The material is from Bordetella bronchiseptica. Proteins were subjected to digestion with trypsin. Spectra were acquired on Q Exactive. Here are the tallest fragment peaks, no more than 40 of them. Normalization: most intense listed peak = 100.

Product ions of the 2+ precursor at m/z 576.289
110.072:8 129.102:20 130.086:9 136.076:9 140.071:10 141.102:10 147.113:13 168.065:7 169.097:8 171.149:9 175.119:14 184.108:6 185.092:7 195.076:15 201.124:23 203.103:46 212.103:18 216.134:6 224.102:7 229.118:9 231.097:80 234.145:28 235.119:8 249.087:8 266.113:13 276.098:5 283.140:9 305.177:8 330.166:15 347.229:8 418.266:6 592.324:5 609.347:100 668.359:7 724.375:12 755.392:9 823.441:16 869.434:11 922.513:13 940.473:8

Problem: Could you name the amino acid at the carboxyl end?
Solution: Lysine, symbol K.

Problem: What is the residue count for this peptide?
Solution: Its length is 11 residues.

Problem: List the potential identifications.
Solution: NPANSSYAISK (99%)

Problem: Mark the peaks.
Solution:
* 129.10 = y1-H2O+
* 130.09 = y1-NH3+
* 136.08 = Y immonium
* 147.11 = y1+
* 184.11 = a2+
* 195.08 = b2-NH3+
* 212.10 = b2+
* 216.13 = y2-H2O+
* 234.15 = y2+
* 266.11 = b3-NH3+
* 283.14 = b3+
* 347.23 = y3+
* 418.27 = y4+
* 668.36 = y6+
* 755.39 = y7+
* 869.43 = y8+
* 940.47 = y9+
Likely also present: TEVVDPHTVR/2 at m/z 576.81, with y1+ 175.12, b2+ 231.10, b3+ 330.17, y5+ 609.35, y6+ 724.38, y7+ 823.44, y8+ 922.51